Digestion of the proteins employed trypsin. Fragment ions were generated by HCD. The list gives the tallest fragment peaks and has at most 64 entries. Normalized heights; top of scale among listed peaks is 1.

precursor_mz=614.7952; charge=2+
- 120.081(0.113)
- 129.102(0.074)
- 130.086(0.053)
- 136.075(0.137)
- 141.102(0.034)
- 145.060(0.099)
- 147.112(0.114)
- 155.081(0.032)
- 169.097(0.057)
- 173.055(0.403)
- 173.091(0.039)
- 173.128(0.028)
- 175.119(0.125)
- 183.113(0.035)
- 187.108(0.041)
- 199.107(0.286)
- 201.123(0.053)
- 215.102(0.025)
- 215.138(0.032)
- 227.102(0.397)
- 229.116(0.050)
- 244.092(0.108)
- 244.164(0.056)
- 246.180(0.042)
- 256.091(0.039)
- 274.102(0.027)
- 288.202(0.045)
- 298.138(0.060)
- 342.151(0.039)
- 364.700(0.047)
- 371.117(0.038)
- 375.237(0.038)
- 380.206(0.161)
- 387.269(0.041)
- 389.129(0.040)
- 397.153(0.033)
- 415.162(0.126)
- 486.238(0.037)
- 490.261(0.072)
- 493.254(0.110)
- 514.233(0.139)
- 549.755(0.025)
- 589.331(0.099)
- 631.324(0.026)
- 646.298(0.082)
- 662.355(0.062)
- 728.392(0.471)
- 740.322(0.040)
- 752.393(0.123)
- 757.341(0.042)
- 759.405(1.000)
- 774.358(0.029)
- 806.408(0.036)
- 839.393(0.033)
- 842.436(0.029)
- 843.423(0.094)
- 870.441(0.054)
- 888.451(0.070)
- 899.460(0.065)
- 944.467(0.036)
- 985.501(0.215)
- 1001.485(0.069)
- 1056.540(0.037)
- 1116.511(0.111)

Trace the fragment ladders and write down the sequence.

The uncharged mass of the precursor at m/z 614.7952 (2+) is 1227.576 Da.

The y series goes from the C-terminus, and its starting value is water plus a proton (19.018):
y1 147.112: +128.094 = K
y2 246.180: +99.068 = V
y(n) 662.355: +416.175 = unidentified residues
y(n) 759.405: +97.050 = P
y(n) 888.451: +129.046 = E
y(n) 985.501: +97.050 = P
y(n) 1056.540: +71.039 = A
Gap from the last y ion to MH+: 172.04 = a gap, perhaps D + G

b series, read from the N-terminus, beginning at a proton (1.007):
b(n) 173.055: +172.048 = a gap, perhaps D + G
b(n) 244.092: +71.037 = A

Combined: <172.048>APEP<416.175>VK. These steps give only the mass of each gap.

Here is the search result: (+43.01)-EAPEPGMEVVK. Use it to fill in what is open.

172.048 Da is (+43.01)-E, whose residues add up to 172.048.
416.175 Da is GMEV, whose residues add up to 416.173.
Peptide mass: 1227.581 Da (calculated).

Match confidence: 99%
Explained peaks: y1-H2O 129.102 | y1-NH3 130.086 | a1 145.060 | y1 147.112 | b1 173.055 | b2 244.092 | y2 246.180 | int APE 298.138 | y7^2+ 380.206 | int EPGM 415.162 | y9^2+ 493.254 | int PGMEV 514.233 | y6 662.355 | y7 759.405 | y8-H2O 870.441 | y8 888.451 | y9 985.501 | y10 1056.540